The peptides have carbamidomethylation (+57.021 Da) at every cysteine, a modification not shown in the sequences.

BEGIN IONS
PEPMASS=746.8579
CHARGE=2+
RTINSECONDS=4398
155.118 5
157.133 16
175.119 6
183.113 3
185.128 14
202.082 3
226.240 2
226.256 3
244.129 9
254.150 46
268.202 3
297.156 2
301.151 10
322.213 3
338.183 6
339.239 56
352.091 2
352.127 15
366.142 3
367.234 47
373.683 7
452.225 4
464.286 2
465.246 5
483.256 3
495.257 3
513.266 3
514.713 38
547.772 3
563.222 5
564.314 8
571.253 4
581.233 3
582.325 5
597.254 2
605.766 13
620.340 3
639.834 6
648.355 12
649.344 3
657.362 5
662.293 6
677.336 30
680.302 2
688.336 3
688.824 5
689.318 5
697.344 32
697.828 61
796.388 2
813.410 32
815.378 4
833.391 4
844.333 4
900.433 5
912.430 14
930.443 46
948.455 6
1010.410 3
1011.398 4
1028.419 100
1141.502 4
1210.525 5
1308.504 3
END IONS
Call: S[Phospho]VVNTVPTNSIGPQ [0.65] / SVVNT[Phospho]VPTNSIGPQ [0.25]
Observed mass: 1491.701 Da
Fragment annotation (top candidate):
- y2, 244.13
- y3, 301.15
- y8, 813.41
- b3, 366.14
- b5, 581.23
- b6, 680.30
- y8-NH3, 796.39
- b5-H3PO4, 483.26
- b5-H2O, 563.22
- b6-H3PO4, 582.33
- b6-H2O, 662.29

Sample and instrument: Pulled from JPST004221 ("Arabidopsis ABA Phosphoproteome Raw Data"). Source organism: Arabidopsis thaliana. Recorded for this sample: strain: Col-0; genotype: wild type; material: root; treatment: abscisic acid (ABA); dose: 50 µM; time: 0 min; extract: phosphopeptide enrichment (HAMMOC). Protein cleavage by trypsin. Recorded with HCD fragmentation (instrument: Q Exactive).